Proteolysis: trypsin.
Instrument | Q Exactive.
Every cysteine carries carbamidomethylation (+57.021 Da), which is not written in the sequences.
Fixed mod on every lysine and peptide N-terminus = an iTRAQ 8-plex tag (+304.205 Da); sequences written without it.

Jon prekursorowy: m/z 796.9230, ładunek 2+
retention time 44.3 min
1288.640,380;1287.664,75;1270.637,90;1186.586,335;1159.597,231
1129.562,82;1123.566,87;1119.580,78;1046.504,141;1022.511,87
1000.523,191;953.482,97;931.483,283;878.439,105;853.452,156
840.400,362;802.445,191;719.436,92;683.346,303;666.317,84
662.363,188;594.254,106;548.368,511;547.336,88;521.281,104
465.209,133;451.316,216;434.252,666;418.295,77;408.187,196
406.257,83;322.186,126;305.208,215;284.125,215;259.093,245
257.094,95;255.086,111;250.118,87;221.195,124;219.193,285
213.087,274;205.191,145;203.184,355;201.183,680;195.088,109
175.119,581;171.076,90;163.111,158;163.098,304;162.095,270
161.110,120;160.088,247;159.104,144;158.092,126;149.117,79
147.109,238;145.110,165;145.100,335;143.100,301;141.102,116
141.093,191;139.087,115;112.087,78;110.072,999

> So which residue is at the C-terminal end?
R = arginine.

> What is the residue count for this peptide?
11 residues long.

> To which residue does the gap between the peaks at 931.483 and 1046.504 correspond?
Gap: 115.021 | Match: aspartate (D) | Residue mass: 115.027

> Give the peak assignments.
175.119 (y1) | 802.445 (y7) | 931.483 (y8) | 1046.504 (y9) | 1159.597 (y10) | 434.252 (b1) | 547.336 (b2) | 662.363 (b3) | 878.439 (b5) | 1119.580 (b7) | 158.092 (y1-NH3) | 406.257 (a1) | 112.087 (Imm-R-NH3)

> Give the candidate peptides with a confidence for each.
ELDESLQVAER
ID confidence: very high, 99%

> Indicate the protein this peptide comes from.
Clusterin (CLU, P10909), residues 326 to 336.